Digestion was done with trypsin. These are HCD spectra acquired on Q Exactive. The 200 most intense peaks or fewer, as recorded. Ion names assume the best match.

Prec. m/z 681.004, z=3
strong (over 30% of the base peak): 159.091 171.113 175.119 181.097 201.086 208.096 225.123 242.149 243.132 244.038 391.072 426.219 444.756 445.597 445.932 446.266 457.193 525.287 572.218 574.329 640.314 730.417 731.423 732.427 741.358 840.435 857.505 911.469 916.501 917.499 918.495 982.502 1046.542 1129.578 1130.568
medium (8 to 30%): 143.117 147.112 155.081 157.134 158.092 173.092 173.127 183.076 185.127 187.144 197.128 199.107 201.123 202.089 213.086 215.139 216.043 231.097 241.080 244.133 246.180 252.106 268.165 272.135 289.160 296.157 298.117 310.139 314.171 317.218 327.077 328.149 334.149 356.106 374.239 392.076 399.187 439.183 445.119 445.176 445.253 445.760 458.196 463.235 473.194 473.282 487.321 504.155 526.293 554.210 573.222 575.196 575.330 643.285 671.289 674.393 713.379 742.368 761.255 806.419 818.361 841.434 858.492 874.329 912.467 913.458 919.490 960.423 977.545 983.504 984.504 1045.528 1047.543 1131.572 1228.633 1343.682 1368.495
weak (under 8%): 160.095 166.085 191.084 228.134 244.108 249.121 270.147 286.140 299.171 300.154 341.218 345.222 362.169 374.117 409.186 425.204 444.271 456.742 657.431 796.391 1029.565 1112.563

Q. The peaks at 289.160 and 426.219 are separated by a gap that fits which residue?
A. With a residue mass of 137.059, histidine (H) matches the gap of 137.059.

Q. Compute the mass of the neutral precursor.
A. 2039.990 Da = 3 × (m/z − 1.00728).

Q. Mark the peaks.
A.
175.119: y1+ +R
289.160: y2+ +N
426.219: y3+ +H
525.287: y4+ +V
640.314: y5+ +D
741.358: y6+ +T
840.435: y7+ +V
911.469: y8+ +A
982.502: y9+ +A
1129.578: y10+ +F
1228.633: y11+ +V
1343.682: y12+ +D
242.149: b2+ +LQ
158.092: y1-NH3+
272.135: y2-NH3+
409.186: y3-NH3+
1112.563: y10-NH3+
225.123: b2-NH3+
310.139: PTE-H2O internal
328.149: PTE internal
356.106: EED-H2O internal
362.169: DVF internal
374.117: EED internal
457.193: PTEE internal
572.218: PTEED internal
671.289: PTEEDV internal
458.196: PTEE internal isotope
526.293: y4+ isotope
573.222: PTEED internal isotope
742.368: y6+ isotope
841.434: y7+ isotope
912.467: y8+ isotope
983.504: y9+ isotope
984.504: y9+ 2nd isotope

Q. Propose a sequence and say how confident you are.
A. LQPTEEDVFAAVTDVHNR
Certainty: 0.99